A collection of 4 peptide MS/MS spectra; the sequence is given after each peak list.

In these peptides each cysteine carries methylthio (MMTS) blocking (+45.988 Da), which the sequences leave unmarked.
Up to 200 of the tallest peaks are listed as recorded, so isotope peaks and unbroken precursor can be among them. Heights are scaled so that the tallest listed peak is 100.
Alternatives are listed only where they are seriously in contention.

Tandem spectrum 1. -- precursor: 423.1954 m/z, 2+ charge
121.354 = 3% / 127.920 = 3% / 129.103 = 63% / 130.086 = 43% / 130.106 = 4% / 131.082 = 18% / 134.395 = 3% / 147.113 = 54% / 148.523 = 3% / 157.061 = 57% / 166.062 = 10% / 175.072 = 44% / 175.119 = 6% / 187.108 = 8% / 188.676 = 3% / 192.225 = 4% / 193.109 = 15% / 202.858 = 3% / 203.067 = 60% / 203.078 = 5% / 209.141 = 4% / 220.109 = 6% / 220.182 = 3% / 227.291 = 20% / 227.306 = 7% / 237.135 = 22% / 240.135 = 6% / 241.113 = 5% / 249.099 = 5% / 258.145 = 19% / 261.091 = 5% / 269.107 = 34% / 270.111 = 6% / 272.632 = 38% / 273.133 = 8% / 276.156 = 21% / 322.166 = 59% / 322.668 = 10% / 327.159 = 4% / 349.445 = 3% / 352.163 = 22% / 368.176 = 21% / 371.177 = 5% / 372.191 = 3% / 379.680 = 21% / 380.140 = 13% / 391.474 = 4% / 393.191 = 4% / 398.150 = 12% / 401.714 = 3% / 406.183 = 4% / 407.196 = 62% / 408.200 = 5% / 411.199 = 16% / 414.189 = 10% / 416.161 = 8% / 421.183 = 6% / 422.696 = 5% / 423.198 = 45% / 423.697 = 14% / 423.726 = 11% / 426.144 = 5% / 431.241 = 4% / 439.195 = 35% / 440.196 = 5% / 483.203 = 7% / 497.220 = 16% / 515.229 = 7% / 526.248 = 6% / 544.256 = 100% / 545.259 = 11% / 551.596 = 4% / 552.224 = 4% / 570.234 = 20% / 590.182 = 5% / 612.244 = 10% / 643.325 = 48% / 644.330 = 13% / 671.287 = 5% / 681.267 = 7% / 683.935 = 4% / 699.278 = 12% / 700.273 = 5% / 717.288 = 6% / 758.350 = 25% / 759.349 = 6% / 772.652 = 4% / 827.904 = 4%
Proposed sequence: SDVHMEK, probability 99%
What each peak is:
544.26: y4
129.10: y1-H2O
407.20: y3
203.07: b2
322.17: y5++
147.11: y1
643.33: y5
423.20: prec++
175.07: a2
130.09: y1-NH3
272.63: y4++
439.20: b4
269.11: internal HM
758.35: y6
237.14: internal VH
352.16: internal DVH
276.16: y2
379.68: y6++
368.18: internal VHM
570.23: b5
258.15: y2-H2O
497.22: internal VHME
411.20: a4
423.70: prec++ isotope
644.33: y5 isotope
380.14: internal HME-H2O
398.15: internal HME
699.28: b6
545.26: y4 isotope
322.67: y5++ isotope
414.19: prec-H2O++
273.13: y4++ isotope
681.27: b6-H2O
483.20: internal DVHM
759.35: y6 isotope
270.11: internal HM isotope
421.18: b4-H2O
526.25: y4-H2O
440.20: b4 isotope
408.20: y3 isotope
241.11: internal HM-CO
671.29: a6
261.09: internal ME
130.11: y1-H2O isotope
552.22: b5-H2O
209.14: internal VH-CO

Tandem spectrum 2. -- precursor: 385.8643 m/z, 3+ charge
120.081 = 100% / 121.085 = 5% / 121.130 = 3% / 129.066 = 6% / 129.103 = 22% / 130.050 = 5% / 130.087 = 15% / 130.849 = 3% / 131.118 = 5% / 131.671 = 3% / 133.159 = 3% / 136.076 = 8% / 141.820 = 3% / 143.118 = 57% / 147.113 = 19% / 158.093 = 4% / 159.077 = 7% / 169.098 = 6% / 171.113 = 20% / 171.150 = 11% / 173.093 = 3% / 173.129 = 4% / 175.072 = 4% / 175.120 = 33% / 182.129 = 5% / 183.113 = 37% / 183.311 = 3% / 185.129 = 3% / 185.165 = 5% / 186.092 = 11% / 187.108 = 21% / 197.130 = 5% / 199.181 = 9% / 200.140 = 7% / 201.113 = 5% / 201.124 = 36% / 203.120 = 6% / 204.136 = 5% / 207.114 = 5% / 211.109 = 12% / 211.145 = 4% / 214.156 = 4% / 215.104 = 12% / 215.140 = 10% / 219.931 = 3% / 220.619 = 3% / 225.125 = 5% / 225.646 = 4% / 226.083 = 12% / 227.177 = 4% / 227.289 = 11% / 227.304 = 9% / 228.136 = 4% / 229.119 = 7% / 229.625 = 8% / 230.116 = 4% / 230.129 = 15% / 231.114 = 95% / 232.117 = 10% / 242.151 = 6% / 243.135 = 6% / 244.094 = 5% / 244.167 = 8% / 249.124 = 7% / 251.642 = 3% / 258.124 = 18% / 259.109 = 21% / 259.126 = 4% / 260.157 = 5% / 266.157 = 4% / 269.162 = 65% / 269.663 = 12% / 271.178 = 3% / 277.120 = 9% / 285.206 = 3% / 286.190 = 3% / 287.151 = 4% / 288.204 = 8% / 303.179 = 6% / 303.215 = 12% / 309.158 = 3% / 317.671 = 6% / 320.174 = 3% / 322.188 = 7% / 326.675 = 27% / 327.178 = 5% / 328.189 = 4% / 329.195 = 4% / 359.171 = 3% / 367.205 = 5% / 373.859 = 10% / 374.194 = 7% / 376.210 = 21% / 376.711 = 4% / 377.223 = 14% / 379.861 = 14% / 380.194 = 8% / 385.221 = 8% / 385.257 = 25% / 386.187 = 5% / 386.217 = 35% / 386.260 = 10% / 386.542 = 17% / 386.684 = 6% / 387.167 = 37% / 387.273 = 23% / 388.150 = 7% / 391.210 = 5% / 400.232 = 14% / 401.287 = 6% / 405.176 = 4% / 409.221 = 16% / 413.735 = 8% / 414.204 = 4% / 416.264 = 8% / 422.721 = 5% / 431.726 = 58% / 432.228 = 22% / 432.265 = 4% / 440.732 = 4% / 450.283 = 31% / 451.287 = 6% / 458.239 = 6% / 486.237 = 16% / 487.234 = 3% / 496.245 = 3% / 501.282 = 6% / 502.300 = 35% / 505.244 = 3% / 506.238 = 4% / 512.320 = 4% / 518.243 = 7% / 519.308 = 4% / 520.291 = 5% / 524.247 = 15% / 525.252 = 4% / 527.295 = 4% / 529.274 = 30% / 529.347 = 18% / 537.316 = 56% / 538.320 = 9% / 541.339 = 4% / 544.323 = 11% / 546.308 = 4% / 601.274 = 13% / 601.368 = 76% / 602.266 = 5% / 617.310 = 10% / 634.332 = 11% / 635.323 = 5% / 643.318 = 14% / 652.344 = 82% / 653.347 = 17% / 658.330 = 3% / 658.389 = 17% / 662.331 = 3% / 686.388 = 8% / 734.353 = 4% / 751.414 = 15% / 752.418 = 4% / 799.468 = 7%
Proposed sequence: QFEVDSFRK, probability 99%
What each peak is:
120.08: immonium F
652.34: y5
269.16: y4++
431.73: y7-H2O++
537.32: y4
450.28: y3
326.68: y5++
432.23: y7-H2O++ isotope
129.10: y1-H2O
259.11: b2-NH3
376.21: y6++
147.11: y1
258.12: b2-H2O
653.35: y5 isotope
486.24: b4-H2O
751.41: y6
130.09: y1-NH3
379.86: prec-H2O+++
303.22: y2
269.66: y4++ isotope
634.33: y5-H2O
538.32: y4 isotope
380.19: prec-H2O+++ isotope
388.15: b3-NH3
451.29: y3 isotope
317.67: y5-H2O++
327.18: y5++ isotope
635.32: y5-NH3
260.16: y4-H2O++
121.09: immonium F isotope
391.21: internal SFR
520.29: y4-NH3
367.21: y6-H2O++
440.73: y7++
519.31: y4-H2O
752.42: y6 isotope
506.24: internal DSFR
259.13: b2-H2O isotope
405.18: b3
376.71: y6++ isotope
225.65: y3++
286.19: y2-NH3
505.24: b8++
285.21: y2-H2O

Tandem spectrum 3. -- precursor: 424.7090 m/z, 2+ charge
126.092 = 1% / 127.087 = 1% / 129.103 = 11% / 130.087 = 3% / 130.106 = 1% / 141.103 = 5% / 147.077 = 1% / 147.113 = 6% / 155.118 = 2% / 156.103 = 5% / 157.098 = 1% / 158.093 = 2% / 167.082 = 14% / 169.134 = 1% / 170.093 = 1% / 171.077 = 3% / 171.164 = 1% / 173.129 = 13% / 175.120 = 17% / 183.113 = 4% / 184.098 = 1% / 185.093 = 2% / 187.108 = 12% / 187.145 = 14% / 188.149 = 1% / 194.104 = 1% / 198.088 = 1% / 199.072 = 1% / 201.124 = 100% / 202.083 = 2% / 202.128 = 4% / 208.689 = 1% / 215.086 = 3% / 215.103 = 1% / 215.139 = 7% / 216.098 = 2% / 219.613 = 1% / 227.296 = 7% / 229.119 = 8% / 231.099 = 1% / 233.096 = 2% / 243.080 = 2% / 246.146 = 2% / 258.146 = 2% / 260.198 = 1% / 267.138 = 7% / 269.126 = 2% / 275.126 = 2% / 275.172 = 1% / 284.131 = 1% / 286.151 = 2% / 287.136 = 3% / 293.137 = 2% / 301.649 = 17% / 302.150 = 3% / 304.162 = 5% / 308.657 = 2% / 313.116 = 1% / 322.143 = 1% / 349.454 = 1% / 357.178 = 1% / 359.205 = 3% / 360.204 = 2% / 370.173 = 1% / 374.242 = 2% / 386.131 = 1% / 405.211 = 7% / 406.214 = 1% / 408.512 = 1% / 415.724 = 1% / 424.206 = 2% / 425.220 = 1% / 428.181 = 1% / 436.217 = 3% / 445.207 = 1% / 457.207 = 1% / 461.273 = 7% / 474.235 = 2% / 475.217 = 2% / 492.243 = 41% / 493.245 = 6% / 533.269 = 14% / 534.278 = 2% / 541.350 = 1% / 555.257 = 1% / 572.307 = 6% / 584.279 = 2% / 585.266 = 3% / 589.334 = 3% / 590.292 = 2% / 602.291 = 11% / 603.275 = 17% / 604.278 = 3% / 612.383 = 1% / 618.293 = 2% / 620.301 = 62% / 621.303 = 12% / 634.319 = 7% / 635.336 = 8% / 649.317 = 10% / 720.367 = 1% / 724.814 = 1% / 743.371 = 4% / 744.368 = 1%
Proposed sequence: DIQSTER, probability 95%
What each peak is:
201.12: a2
620.30: y5
492.24: y4
603.28: y5-NH3
175.12: y1
301.65: y5-H2O++
621.30: y5 isotope
602.29: y5-H2O
229.12: b2
405.21: y3
493.25: y4 isotope
304.16: y2
202.13: a2 isotope
604.28: y5-NH3 isotope
287.14: y2-NH3
302.15: y5-H2O++ isotope
475.22: y4-NH3
158.09: y1-NH3
216.10: internal QS
286.15: y2-H2O
474.24: y4-H2O
231.10: internal TE
406.21: y3 isotope
198.09: internal QS-H2O
357.18: b3

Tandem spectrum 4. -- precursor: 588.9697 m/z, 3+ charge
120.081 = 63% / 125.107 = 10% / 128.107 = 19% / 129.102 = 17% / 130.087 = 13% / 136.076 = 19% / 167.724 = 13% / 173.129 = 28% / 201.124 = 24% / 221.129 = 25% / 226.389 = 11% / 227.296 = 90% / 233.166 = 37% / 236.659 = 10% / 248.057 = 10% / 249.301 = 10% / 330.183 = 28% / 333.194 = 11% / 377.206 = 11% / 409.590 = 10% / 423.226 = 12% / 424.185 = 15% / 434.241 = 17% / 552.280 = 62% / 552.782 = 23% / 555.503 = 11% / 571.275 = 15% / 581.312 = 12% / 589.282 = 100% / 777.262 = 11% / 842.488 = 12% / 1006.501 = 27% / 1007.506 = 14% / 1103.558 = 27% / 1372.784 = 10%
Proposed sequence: VTFISNPPDNVFTWK, probability 90%
What each peak is:
120.08: immonium F
552.28: y9++
330.18: b3-H2O
173.13: a2
1103.56: y9
1006.50: y8
201.12: b2
552.78: y9++ isotope
129.10: y1-H2O
434.24: y3
424.19: internal NPPD
1007.51: y8 isotope
130.09: y1-NH3
581.31: y4
333.19: y2

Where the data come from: The sample comes from Arabidopsis thaliana. Recorded for this sample: strain: Col-0; material: seedlings, 7-day-old; extract: streptavidin pull-down of biotinylated proteins, on-bead trypsin digest. Peptides were produced with trypsin as the protease. MS instrument: Orbitrap Exploris 480 | fragmentation: HCD.